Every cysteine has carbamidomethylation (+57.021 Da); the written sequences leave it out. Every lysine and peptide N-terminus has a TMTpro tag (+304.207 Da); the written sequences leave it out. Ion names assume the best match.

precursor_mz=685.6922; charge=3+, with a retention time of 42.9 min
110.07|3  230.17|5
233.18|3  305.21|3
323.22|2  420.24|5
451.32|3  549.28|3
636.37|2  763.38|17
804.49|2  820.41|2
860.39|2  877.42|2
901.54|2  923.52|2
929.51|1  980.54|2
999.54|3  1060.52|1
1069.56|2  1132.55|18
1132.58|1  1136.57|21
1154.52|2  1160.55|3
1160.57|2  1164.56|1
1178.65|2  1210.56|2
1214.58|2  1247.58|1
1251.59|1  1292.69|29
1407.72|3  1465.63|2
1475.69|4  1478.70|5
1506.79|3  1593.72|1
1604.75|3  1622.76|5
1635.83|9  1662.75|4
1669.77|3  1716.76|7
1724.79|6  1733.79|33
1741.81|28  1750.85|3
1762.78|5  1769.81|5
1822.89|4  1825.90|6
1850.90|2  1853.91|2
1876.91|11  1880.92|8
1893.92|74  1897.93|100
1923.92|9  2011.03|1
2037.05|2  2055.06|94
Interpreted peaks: none
Peptide call: unidentified
Observed mass: 2054.055 Da

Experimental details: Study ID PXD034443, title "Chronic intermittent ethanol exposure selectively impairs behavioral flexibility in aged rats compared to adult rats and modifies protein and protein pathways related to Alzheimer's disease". The biological material was derived from Rattus norvegicus. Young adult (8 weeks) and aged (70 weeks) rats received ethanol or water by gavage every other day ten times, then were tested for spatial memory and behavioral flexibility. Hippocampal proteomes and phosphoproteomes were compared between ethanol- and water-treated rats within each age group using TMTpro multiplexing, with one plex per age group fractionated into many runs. Conditions of this sample: material: hippocampus; time: aged (70 weeks old at start); tmt mix: ethanol gavage and water gavage rats; fraction: 13. Cleaved with trypsin. Instrument used: Q Exactive HF.